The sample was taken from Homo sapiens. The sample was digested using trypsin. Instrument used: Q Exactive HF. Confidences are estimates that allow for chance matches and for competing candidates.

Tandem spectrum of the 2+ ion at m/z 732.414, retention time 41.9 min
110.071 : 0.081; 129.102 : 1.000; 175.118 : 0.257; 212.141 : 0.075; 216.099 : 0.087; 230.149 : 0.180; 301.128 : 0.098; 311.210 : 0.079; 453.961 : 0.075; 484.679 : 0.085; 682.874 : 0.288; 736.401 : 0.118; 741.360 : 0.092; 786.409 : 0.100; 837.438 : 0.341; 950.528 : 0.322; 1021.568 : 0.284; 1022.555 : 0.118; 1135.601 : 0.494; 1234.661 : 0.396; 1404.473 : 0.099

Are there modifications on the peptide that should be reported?
None to report.

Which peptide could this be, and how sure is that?
TKVNALTYGEVLR, 0.99

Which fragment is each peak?
175.118 (y1), 212.141 (b2-H2O), 230.149 (b2), 311.210 (b3-H2O), 736.401 (y6), 837.438 (y7), 950.528 (y8), 1021.568 (y9), 1135.601 (y10), 1234.661 (y11)